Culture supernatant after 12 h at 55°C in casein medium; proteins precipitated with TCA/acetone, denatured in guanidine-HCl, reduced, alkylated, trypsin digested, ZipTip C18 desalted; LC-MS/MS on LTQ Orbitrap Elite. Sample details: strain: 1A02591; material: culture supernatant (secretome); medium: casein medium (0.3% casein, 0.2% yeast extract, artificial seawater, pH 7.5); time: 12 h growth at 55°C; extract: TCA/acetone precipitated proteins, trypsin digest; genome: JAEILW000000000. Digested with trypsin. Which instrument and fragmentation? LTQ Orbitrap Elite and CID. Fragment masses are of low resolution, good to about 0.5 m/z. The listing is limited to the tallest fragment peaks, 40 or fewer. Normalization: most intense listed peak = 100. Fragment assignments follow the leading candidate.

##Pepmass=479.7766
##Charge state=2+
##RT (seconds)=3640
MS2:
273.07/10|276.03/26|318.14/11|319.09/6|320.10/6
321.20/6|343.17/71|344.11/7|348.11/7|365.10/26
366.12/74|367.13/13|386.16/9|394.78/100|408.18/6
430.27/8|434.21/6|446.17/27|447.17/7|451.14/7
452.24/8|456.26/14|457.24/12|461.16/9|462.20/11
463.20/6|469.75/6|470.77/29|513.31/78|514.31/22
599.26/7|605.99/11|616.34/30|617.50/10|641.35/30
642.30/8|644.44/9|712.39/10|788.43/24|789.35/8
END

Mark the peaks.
{"318.14": "b3", "343.17": "y3", "394.78": "y7²⁺", "430.27": "y8²⁺", "446.17": "b4", "447.17": "b4+i", "456.26": "y4", "470.77": "precursor-H2O²⁺", "513.31": "y5", "514.31": "y5+i", "599.26": "b6-NH3", "616.34": "b6", "617.50": "b6+i", "641.35": "y6", "642.30": "y6+i", "788.43": "y7", "789.35": "y7+i"}

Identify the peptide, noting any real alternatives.
VAFQGLPAR (prob. 99%)

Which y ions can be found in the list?
y3, y4, y5, y6, y7 and y8.

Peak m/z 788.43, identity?
The peak at m/z 788.43 is assigned to y7, which represents the last 7 residues (FQGLPAR), charge 1+.

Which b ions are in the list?
b3, b4 and b6.